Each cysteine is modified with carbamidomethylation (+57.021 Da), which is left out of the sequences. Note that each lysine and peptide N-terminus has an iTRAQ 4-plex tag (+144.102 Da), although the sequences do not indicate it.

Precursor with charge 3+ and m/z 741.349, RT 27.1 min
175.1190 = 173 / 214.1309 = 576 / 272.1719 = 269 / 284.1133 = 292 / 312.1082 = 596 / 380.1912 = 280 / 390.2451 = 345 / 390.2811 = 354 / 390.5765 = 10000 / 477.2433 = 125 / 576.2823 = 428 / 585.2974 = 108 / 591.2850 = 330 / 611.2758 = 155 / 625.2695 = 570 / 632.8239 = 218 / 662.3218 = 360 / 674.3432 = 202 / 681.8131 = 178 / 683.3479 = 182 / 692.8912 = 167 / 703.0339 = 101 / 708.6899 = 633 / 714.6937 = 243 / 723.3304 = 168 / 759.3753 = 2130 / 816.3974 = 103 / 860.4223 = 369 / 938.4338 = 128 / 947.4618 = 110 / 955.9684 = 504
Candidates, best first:
  S[Phospho]PPREGSQGELTPANSQSR: very likely, 90%
Calculated monoisotopic mass: 2221.0246 Da; Cleavages seen: 7 of 18; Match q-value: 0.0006; Protein match: COP9 signalosome complex subunit 1 (GPS1, Q13098); Measured neutral mass: 2221.025 Da; Order not shown by the fragments: P2-E10, P13-A14, S16-S18
Identified fragments:
- 759.3753: y7
- 708.6899: precursor-H3PO4+++
- 312.1082: b1
- 625.2695: b10++
- 955.9684: y18++
- 576.2823: b10-H3PO4++
- 860.4223: y8
- 591.2850: y5
- 284.1133: a1
- 380.1912: y7++
- 632.8239: b11-H3PO4++
- 683.3479: b12-H3PO4++
- 681.8131: b11++
- 175.1190: y1
- 723.3304: b12-H2O++
- 477.2433: y4
- 947.4618: y18-NH3++

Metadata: The sample originates from Homo sapiens. Experimental condition: strain: HCT116; material: cells; extract: IMAC phosphopeptide enrichment; itraq mix: metastatic clone (116, 117) and non-metastatic parent clone (114, 115). Proteolytic enzyme: trypsin. Spectrometer: LTQ Orbitrap Velos.